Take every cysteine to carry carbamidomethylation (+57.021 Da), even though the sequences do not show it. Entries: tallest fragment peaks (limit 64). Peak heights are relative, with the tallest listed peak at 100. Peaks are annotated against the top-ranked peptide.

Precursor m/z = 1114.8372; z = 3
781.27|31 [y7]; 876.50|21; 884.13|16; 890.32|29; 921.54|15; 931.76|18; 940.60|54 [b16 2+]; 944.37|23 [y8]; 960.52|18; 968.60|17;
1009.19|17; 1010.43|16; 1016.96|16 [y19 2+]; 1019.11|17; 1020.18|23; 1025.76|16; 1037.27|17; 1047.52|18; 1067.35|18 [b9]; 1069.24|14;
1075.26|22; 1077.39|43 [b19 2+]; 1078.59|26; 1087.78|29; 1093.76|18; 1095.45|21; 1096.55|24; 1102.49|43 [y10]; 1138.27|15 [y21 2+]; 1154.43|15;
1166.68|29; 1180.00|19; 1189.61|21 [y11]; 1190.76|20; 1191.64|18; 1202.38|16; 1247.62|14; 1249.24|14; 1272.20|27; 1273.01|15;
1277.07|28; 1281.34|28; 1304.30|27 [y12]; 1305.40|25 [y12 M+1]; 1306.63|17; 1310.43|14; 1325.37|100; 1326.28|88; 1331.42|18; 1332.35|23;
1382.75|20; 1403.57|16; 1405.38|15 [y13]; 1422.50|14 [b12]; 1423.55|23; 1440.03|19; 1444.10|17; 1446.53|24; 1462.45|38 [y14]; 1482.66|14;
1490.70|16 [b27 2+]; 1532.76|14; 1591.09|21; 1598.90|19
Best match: FSFHDNTAFLEISQLEGTDSGTYTCSATNK via the M+1 peak
Confidence: 0.85
Lower-ranked matches: none
Mods: only the fixed ones | Molecular formula: C144H213N37O53S

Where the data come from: Protein digestion was performed with trypsin. Dissociation method: CID. Expect fragment mass errors of up to 0.5 m/z.